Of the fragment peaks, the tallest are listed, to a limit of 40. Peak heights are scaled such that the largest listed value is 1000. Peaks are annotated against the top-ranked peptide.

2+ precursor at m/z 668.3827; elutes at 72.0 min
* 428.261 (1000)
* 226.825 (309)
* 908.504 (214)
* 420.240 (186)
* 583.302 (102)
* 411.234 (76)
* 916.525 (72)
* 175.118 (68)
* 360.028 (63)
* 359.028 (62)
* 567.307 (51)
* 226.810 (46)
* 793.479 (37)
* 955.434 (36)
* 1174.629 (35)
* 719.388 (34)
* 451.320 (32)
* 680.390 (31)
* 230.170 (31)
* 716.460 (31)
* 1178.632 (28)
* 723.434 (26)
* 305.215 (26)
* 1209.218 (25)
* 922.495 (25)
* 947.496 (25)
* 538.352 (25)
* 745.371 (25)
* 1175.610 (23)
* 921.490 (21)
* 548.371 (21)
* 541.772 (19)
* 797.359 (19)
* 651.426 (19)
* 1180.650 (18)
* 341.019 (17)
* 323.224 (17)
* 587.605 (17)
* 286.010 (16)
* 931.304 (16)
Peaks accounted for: 175.118 (y1), 305.215 (intact tag), 411.234 (y4-NH3), 420.240 (b1), 428.261 (y4), 567.307 (b2), 680.390 (b3), 793.479 (b4), 908.504 (b5), 916.525 (y8)
Peptide call: [+304.2071]-N[+0.9840]FIIDPGVR
Estimated confidence: high
Monoisotopic mass: 1334.7519 Da
Precursor mass error: -0.8 ppm
Explained intensity: 60%
Bonds covered: 6 of 8
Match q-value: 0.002
Source protein: General secretion pathway protein D (gspD, Q6MMM9)
Protein's organism: Bdellovibrio bacteriovorus
Measured neutral mass: 1334.751 Da

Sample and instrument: Proteins were digested with trypsin. MS/MS acquired on Orbitrap Fusion Lumos.